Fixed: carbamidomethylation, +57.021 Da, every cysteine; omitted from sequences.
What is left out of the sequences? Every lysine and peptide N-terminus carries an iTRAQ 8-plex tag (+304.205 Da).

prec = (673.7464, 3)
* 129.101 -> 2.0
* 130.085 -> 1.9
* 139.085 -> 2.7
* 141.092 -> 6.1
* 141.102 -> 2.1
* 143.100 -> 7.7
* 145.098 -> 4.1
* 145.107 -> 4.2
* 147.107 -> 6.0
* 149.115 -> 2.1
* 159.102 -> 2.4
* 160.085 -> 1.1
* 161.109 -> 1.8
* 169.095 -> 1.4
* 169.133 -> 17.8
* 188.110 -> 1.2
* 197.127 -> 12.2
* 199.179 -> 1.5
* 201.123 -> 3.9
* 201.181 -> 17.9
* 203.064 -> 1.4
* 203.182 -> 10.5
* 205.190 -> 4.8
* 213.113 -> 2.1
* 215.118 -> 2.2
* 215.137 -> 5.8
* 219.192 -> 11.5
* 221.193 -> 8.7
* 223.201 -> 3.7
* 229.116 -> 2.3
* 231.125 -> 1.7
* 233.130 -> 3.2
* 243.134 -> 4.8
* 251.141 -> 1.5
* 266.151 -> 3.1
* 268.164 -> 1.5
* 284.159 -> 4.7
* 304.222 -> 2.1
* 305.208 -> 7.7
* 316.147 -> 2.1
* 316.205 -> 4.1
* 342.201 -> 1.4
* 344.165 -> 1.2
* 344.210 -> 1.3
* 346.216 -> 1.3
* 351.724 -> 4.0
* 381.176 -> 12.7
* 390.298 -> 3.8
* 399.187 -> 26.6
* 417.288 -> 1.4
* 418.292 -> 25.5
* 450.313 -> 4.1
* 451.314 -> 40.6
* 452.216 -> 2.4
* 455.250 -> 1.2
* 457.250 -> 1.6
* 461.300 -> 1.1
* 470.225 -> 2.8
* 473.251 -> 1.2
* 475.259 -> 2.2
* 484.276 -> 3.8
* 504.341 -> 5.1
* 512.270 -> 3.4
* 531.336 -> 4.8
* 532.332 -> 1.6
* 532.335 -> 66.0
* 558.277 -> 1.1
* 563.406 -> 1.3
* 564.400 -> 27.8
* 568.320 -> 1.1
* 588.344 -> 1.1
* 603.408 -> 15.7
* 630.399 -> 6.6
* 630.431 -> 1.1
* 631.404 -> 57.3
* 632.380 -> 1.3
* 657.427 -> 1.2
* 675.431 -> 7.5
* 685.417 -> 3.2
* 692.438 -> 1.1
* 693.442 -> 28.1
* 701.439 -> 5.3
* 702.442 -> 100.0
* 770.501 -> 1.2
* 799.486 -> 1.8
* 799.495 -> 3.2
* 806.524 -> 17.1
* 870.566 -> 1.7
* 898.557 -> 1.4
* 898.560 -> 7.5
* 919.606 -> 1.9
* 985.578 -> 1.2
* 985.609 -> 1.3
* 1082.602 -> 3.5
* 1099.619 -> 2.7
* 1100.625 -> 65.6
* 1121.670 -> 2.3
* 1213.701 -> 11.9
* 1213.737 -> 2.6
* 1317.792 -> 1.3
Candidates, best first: {"LNVAPVSDIIEIK": 0.99}
PTMs: only the fixed ones; Chemical formula: C78[13C]14H159N21[15N]2O26; Precursor mass error: -3.1 ppm; Explained intensity: 74%; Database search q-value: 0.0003
Peak annotations: 141.102 = internal AP-CO, 169.095 = internal AP, 169.133 = internal PV-CO, 197.127 = internal PV, 201.123 = internal DI-CO, 203.064 = internal SD, 215.137 = internal IE-CO, 229.116 = internal DI, 243.134 = internal IE, 266.151 = internal PVS-H2O, 268.164 = internal VAP, 284.159 = internal PVS, 316.147 = internal SDI, 342.201 = internal DII, 390.298 = a1, 399.187 = internal PVSD, 418.292 = b1, 451.314 = y1, 504.341 = a2, 512.270 = internal PVSDI, 532.335 = b2, 564.400 = y2, 603.408 = a3, 631.404 = b3, 675.431 = y3-H2O, 685.417 = b4-NH3, 693.442 = y3, 702.442 = b4, 799.495 = b5, 806.524 = y4, 870.566 = a6, 898.560 = b6, 919.606 = y5, 1082.602 = b8-H2O, 1100.625 = b8, 1121.670 = y7, 1213.701 = b9, 1317.792 = y9

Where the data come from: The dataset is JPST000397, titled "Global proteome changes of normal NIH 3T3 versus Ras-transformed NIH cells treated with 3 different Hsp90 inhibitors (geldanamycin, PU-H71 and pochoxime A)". The material is from Mus musculus. Conditions of this sample: material: cultured fibroblast cells; time: 24 h treatment; medium: DMEM with 10% fetal bovine serum; mixed in run: normal NIH-3T3 and Ras-transformed NIH-3T3 cells treated with vehicle (DMSO), geldanamycin, PU-H71 or pochoxime A. Proteins were subjected to digestion with trypsin. For these measurements the instrument was TripleTOF 5600.